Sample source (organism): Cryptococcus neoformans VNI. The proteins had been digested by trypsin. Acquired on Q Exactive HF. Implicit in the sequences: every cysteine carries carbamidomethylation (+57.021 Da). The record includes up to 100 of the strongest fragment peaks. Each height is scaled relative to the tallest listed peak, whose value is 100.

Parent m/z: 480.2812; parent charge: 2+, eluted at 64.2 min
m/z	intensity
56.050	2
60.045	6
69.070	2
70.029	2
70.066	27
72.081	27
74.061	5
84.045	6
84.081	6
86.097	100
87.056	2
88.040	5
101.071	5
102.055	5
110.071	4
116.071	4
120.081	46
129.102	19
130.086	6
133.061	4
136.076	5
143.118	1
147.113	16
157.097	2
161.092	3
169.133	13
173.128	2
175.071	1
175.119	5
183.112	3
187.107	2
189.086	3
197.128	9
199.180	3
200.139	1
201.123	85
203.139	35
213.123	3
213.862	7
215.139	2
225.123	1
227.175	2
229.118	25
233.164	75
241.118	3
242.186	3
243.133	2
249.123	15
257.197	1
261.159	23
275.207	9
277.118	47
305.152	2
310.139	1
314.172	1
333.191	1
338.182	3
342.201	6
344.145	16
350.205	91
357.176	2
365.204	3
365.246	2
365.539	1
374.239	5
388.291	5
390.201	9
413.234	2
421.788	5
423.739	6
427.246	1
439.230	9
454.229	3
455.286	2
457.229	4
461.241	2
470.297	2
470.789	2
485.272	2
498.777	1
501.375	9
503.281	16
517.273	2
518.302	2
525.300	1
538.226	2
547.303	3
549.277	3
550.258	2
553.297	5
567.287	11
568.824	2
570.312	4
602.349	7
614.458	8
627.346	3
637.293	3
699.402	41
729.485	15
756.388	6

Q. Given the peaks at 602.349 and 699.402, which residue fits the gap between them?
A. Gap of 97.053 observed, consistent with residue mass 97.053 for proline (P).

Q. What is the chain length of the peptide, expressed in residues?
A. 9 residues in total.

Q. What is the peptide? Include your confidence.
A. LFPVEGAVK
Confidence: secure

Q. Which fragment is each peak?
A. 147.113 is y1 | 374.239 is y4 | 503.281 is y5 | 602.349 is y6 | 699.402 is y7 | 350.205 is y7++ | 423.739 is y8++ | 261.159 is b2 | 129.102 is y1-H2O | 130.086 is y1-NH3 | 485.272 is y5-H2O | 233.164 is a2 | 169.133 is internal PV-CO | 197.128 is internal PV | 201.123 is internal VE-CO | 229.118 is internal VE | 357.176 is internal VEGA | 454.229 is internal PVEGA | 553.297 is internal PVEGAV | 70.066 is imm. P | 72.081 is imm. V | 84.045 is imm. E-H2O | 84.081 is imm. K-NH3 | 86.097 is imm. L/I | 102.055 is imm. E | 120.081 is imm. F

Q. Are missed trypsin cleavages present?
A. No.

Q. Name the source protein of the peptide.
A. FAS1 domain-containing protein (CNAG_02685, J9VHV3), residues 426 to 434.

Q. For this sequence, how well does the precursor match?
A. Calculated m/z 480.2817 implies an error of -1.0 ppm.